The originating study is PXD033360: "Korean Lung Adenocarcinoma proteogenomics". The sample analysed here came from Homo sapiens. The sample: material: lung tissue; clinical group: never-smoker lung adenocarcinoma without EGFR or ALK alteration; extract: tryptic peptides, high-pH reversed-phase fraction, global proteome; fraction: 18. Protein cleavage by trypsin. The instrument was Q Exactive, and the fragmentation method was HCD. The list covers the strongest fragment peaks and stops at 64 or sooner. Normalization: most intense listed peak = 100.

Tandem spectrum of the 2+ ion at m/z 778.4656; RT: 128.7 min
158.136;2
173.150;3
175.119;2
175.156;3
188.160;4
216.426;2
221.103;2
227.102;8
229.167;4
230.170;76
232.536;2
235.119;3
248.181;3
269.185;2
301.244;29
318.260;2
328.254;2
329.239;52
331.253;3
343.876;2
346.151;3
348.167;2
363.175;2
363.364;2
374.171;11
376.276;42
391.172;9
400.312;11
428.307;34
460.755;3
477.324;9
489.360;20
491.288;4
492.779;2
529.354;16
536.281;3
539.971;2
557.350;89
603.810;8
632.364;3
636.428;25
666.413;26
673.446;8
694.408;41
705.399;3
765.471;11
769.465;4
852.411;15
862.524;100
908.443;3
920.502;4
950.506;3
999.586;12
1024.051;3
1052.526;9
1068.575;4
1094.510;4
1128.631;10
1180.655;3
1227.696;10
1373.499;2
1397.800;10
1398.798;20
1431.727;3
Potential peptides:
- [TMT6plex]-VVEHPEFLK[TMT6plex] (prob. 99%)
PTMs: a TMT 6/10/11-plex tag on the N-terminus and a TMT 6/10/11-plex tag on K9 | Error: -0.6 ppm | Explained intensity: 79% | Bonds covered: 8 of 8 | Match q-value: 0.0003 | Neutral mass: 1554.917 Da | Order not shown by the fragments: none
Assigned peaks: 227.102 is int. PE; 230.170 is cleaved tag; 235.119 is int. HP; 301.244 is a1+; 329.239 is b1+; 374.171 is int. PEF; 376.276 is y1+; 400.312 is a2+; 428.307 is b2+; 460.755 is b6++; 489.360 is y2+; 491.288 is y6-H2O++; 529.354 is a3+; 557.350 is b3+; 636.428 is y3+; 666.413 is a4+; 694.408 is b4+; 765.471 is y4+; 769.465 is precursor-H2O++; 862.524 is y5+; 920.502 is b6+; 999.586 is y6+; 1128.631 is y7+; 1180.655 is b8+; 1227.696 is y8+